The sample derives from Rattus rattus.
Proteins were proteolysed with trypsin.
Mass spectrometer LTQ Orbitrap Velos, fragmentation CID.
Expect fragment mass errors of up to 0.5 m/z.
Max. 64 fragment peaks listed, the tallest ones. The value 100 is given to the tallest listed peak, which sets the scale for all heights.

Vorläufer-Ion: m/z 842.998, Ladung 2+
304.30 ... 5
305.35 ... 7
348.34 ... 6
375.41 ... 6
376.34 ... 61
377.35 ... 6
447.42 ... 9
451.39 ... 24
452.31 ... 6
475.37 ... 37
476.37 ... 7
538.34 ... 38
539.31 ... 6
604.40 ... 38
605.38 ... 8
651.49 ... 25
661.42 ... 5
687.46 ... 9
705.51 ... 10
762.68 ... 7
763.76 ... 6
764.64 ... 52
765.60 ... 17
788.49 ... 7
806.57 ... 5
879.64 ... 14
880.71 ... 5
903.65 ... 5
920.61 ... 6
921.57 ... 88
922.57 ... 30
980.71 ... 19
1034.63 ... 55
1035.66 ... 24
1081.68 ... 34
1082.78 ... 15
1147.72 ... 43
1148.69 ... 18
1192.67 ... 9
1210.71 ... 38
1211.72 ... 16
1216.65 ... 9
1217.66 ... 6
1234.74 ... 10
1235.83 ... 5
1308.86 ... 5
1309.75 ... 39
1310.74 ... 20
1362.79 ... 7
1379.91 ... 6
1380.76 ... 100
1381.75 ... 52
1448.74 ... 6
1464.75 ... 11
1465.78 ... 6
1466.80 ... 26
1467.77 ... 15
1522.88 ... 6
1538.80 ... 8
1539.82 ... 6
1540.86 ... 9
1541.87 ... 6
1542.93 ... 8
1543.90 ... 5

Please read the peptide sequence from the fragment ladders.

Precursor record: m/z 842.998 | charge 2+ | neutral mass 1683.981 Da.

y fragments, read from the C-terminus, starting with one water and one proton (19.018):
y1 451.39: +432.37 = K(+304.21)
y2 538.34: +86.95 = S
y3 651.49: +113.15 = L/I
y4 764.64: +113.15 = L/I
y5 879.64: +115.00 = D
y6 980.71: +101.07 = T
y7 1081.68: +100.97 = T
y8 1210.71: +129.03 = E
y9 1309.75: +99.04 = V
Step from the last y ion to MH+: 375.24 = A with the terminal +304.21

The b ions, taken from the N-terminus, build up from a proton (1.007):
b1 376.34: +375.33 = A with the terminal +304.21
b2 475.37: +99.03 = V
b3 604.40: +129.03 = E
b4 705.51: +101.11 = T
b5 806.57: +101.06 = T
b6 921.57: +115.00 = D
b7 1034.63: +113.06 = L/I
b8 1147.72: +113.09 = L/I
b9 1234.74: +87.02 = S
Remainder from the last b ion to MH+ minus water: 432.24 = K(+304.21)

Matched to [iTRAQ8plex]-AVETTDIISK[iTRAQ8plex], 1683.987 Da calc. Note that the steps do not separate L from I.

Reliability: 99%
Fragment annotation: y1 451.39 | y2 538.34 | y3 651.49 | y4 764.64 | y5 879.64 | y6 980.71 | y7 1081.68 | y8 1210.71 | y9 1309.75 | b1 376.34 | b2 475.37 | b3 604.40 | b4 705.51 | b5 806.57 | b6 921.57 | b7 1034.63 | b8 1147.72 | b9 1234.74 | y8-H2O 1192.67 | b4-H2O 687.46 | b5-H2O 788.49 | b6-H2O 903.65 | b9-H2O 1216.65 | a1 348.34 | a2 447.42 | b1 M+1 377.35 | y1 M+1 452.31 | b2 M+1 476.37 | y2 M+1 539.31 | b3 M+1 605.38 | y4 M+1 765.60 | y5 M+1 880.71 | b6 M+1 922.57 | b7 M+1 1035.66 | y7 M+1 1082.78 | b8 M+1 1148.69 | y8 M+1 1211.72 | b9-H2O M+1 1217.66 | b9 M+1 1235.83 | y9 M+1 1310.74